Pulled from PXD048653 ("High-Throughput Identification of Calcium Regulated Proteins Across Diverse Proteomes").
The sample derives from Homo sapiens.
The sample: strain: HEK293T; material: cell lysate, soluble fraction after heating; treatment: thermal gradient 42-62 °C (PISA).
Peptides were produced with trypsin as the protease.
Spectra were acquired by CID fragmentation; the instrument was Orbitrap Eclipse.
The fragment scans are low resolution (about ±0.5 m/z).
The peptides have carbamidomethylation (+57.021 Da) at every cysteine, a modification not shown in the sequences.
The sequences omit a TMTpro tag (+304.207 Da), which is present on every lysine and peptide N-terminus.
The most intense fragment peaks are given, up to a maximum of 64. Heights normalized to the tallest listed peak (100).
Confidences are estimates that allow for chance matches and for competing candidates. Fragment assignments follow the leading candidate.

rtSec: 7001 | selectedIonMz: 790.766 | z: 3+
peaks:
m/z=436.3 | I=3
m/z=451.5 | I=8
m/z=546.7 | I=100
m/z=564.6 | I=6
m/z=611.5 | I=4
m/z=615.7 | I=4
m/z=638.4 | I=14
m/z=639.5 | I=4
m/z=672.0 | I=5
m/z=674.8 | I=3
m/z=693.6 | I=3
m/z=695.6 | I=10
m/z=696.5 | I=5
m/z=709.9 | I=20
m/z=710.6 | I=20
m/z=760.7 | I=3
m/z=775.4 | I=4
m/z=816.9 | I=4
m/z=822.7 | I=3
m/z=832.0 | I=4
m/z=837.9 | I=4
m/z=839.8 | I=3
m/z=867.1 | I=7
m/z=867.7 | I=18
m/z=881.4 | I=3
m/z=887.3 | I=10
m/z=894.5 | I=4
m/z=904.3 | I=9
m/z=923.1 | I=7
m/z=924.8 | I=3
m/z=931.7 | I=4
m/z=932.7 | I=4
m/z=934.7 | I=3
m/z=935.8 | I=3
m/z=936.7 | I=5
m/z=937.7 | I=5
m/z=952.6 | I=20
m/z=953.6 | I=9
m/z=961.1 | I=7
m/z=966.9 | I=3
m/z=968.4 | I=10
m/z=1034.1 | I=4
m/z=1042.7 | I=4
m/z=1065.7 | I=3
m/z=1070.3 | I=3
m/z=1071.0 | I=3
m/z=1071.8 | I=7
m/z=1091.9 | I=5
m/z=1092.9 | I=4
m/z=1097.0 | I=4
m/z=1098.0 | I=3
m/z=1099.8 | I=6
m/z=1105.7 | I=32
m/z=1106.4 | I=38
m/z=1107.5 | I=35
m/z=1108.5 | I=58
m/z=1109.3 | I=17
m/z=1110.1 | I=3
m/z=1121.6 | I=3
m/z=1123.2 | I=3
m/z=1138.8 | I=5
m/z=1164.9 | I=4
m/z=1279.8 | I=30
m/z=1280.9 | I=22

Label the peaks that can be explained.
451.5 → y1
564.6 → y2
693.6 → y3
1091.9 → y6
546.7 → y6^2
709.9 → y9^2
968.4 → y15^2
638.4 → b3
952.6 → b7
1065.7 → b8
1164.9 → b9
1279.8 → b10
904.3 → b14^2
639.5 → b3 iso1
953.6 → b7 iso1
1092.9 → y6 iso1
1280.9 → b10 iso1

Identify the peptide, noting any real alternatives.
MSDAAGDIVDIREEIK 99%